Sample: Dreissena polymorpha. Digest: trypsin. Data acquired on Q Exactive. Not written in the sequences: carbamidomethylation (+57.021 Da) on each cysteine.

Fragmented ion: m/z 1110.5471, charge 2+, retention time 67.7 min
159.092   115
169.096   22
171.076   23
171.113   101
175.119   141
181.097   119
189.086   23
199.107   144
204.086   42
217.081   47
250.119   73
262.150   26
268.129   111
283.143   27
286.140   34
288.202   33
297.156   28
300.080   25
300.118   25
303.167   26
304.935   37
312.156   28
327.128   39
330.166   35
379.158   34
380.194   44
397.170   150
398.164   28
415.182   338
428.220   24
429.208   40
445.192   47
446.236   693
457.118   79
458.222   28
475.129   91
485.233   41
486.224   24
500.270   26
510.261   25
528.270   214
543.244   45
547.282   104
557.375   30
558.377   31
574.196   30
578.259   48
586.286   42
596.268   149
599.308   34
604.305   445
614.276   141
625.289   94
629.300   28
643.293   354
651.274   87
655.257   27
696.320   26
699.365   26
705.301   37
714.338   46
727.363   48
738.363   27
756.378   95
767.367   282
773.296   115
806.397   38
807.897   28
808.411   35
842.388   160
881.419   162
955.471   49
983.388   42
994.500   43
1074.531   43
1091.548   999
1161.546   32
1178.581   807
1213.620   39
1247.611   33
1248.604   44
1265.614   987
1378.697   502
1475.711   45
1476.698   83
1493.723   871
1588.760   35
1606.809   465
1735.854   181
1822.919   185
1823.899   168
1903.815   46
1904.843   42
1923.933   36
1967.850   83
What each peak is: 169.096 -> int(AP); 171.076 -> int(TS-H2O); 171.113 -> int(PT-CO); 175.119 -> y(1); 181.097 -> int(PT-H2O); 189.086 -> int(TS); 199.107 -> int(PT); 217.081 -> int(SE); 262.150 -> y(2); 268.129 -> int(PTS-H2O); 286.140 -> int(PTS); 297.156 -> b(4); 312.156 -> int(SEI-H2O); 330.166 -> int(SEI); 380.194 -> b(5)-H2O; 415.182 -> int(PTSE); 429.208 -> y(4)-NH3; 445.192 -> int(SEID); 446.236 -> y(4); 485.233 -> b(6); 528.270 -> int(PTSEI); 547.282 -> y(5); 586.286 -> a(7); 596.268 -> b(7)-H2O; 604.305 -> y(6); 614.276 -> b(7); 643.293 -> int(PTSEID); 699.365 -> a(8); 727.363 -> b(8); 738.363 -> y(14)-H2O++; 767.367 -> y(7); 842.388 -> b(9); 881.419 -> y(8); 955.471 -> b(10); 994.500 -> y(9); 1074.531 -> y(10)-NH3; 1091.548 -> y(10); 1161.546 -> y(11)-NH3; 1178.581 -> y(11); 1247.611 -> y(12)-H2O; 1248.604 -> y(12)-H2O isotope; 1265.614 -> y(12); 1378.697 -> y(13); 1475.711 -> y(14)-H2O; 1476.698 -> y(14)-NH3; 1493.723 -> y(14); 1606.809 -> y(15); 1735.854 -> y(16); 1923.933 -> y(18)
Candidate peptides:
* AGAPTSEIDLSSPLNYGTPSSR	0.99
Modifications: none
Intensity explained: 79%
Backbone bonds with an ion: 16 of 21
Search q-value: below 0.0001
Species: Dreissena polymorpha
Observed mass: 2219.080 Da
Residues the ladder does not order: A1-P4, T5-S6, P19-S20